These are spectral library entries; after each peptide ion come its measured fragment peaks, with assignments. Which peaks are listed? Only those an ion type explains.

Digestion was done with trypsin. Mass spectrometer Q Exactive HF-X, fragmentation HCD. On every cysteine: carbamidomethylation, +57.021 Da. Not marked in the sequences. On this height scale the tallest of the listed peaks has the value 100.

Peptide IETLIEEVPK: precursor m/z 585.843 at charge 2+
102.057 9 imm(E)
129.104 45 y1-18
130.088 14 y1-17
147.115 32 y1
197.131 12 internal VP
199.183 11 internal LI-28
215.142 100 a2
226.158 8 y2-18
227.179 7 internal LI
243.137 79 b2
244.169 71 y2
326.175 19 b3-18
343.240 11 y3
344.187 23 b3
372.182 10 internal IEE
439.263 10 b4-18
457.275 8 b4
472.286 9 y4
601.328 26 y5
714.411 45 y6
827.499 16 y7
928.547 59 y8
1039.579 8 y9-18
1057.590 17 y9
Est. probability: 99%

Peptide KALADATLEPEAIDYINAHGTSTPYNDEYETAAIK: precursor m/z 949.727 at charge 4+
102.057 15 imm(E)
129.104 11 y1-18
130.088 7 y1-17
136.078 15 imm(Y)
147.115 18 y1
199.111 15 internal TP
227.106 45 internal EP
233.132 14 internal PY-28
260.200 12 y2
261.127 8 internal PY
298.144 37 internal PEA
331.238 10 y3
402.278 7 y4
411.231 7 internal PEAI
490.200 11 internal PYND
499.296 9 b5
503.326 14 y5
526.257 17 internal PEAID
605.828 13 b12^2
632.372 16 y6
653.371 13 b7-18
671.383 21 b7
707.340 39 y12^2
784.468 32 b8
795.436 28 y7
895.510 7 b9-18
913.511 100 b9
924.483 15 y8
961.797 10 y26^3
1039.509 17 y9
1041.499 8 y19^2
1139.610 11 b11
1140.608 12 b11+i
1153.554 20 y10
1179.572 11 b33^3
1183.114 16 b23-18^2
1192.121 10 b23^2
1210.647 18 b12
1228.568 8 y22-17^2
1237.085 21 y22^2
1293.623 8 y23^2
1316.620 6 y11
1413.676 18 y12
1442.194 7 y26^2
Est. probability: 99%

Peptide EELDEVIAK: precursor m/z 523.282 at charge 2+
102.057 18 a1
129.104 24 y1-18
130.088 16 y1-17
147.115 33 y1
200.142 9 y2-18
201.126 14 y2-17
215.142 6 internal EL-28
218.153 68 y2
229.121 30 internal LD
231.101 44 a2
241.085 34 b2-18
243.137 3 internal EL
245.080 31 internal DE
259.096 24 b2
331.239 43 y3
340.155 4 internal ELD-18
342.208 4 internal EVI
344.149 27 internal DEV
354.172 12 b3-18
358.165 19 internal ELD
394.237 9 y7^2
430.308 29 y4
457.236 25 internal LDEV
469.198 19 b4-18
541.342 8 y5-18
559.353 44 y5
598.244 12 b5-18
656.371 9 y6-18
674.381 100 y6
697.311 4 b6-18
787.467 55 y7
Est. probability: 99%

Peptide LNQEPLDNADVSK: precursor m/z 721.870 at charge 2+
101.073 17 imm(Q)
129.104 9 y1-18
130.089 6 y1-17
147.115 10 y1
200.142 6 a2
211.111 6 b2-17
228.138 25 b2
234.149 10 y2
333.216 6 y3
339.173 9 b3-17
356.198 21 b3
372.157 9 internal NQE
440.220 7 internal PLDN
457.247 5 a4
479.753 17 y9^2
485.241 15 b4
599.299 9 y11-18^2
608.311 7 y11^2
626.286 9 internal PLDNAD
633.332 11 y6
748.356 9 y7
958.498 100 y9
1069.536 7 y10-18
1087.544 14 y10
1198.575 7 y11-17
Est. probability: 99%

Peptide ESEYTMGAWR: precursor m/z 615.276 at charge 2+
102.057 34 a1
136.078 100 imm(Y)
175.122 37 y1
189.090 24 a2
199.075 31 b2-18
217.085 27 b2
328.119 21 b3-18
361.203 12 y2
489.263 65 y4
592.231 12 b5-18
620.308 52 y5
721.355 78 y6
884.421 44 y7
1013.459 14 y8
Est. probability: 99%